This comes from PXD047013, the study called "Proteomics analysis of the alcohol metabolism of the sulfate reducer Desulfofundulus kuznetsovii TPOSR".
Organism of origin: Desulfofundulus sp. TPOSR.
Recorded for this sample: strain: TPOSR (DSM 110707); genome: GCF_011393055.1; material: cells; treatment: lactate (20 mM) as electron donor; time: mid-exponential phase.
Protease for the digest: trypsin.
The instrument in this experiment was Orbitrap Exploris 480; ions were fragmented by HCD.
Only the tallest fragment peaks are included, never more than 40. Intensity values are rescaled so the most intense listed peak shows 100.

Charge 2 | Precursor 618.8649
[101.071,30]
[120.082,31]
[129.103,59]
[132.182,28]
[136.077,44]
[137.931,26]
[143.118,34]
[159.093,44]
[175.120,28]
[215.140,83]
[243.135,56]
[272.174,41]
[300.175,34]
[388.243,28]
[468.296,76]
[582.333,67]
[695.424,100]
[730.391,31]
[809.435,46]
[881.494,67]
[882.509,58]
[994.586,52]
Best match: EILWLNPVPR (almost certain)
PTMs: none
Formula: C59H93N15O14
Calculated mass: 1235.7026 Da
Matched intensity: 61%
Bond coverage: 7 of 9
Source protein: VWA domain containing CoxE-like protein (SAMN02745219_02809, A0A1M6K7I2)
Residues: 422-431
Peak labels:
[101.071,30] <?>
[120.082,31] <?>
[129.103,59] <?>
[132.182,28] <?>
[136.077,44] <?>
[137.931,26] <?>
[143.118,34] <?>
[159.093,44] <W immonium>
[175.120,28] <y1>
[215.140,83] <a2>
[243.135,56] <b2>
[272.174,41] <y2>
[300.175,34] <int(LW)>
[388.243,28] <?>
[468.296,76] <y4>
[582.333,67] <y5>
[695.424,100] <y6>
[730.391,31] <?>
[809.435,46] <?>
[881.494,67] <y7>
[882.509,58] <?>
[994.586,52] <y8>